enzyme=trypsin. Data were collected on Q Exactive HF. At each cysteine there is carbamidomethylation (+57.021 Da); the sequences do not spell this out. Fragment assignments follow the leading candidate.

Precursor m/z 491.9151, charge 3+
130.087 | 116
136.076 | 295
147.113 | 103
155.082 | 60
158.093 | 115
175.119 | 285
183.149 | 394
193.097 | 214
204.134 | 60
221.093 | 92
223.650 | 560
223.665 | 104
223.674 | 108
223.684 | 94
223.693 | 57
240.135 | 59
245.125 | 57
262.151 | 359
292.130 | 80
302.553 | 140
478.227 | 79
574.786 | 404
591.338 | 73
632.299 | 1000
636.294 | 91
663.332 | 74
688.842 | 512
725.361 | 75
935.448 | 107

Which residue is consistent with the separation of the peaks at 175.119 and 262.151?
The separation is 87.032, consistent with serine (S) at residue mass 87.032.

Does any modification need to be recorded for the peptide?
No, none to report.

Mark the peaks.
175.119 (y(1)), 262.151 (y(2)), 478.227 (y(4)), 636.294 (y(6)), 935.448 (y(9)), 574.786 (y(11)^2), 632.299 (y(12)^2), 688.842 (y(13)^2), 725.361 (b(7)), 158.093 (y(1)-NH3), 245.125 (y(2)-NH3), 183.149 (a(2))

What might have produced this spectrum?
PIDGRGEISASESR
Match probability: 99%

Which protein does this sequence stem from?
ATP synthase subunit alpha, chloroplastic (atpA, A0A151S9E8), residues 115 to 128 (other genes whose proteins hold it: 2).

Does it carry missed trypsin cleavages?
1, after R5.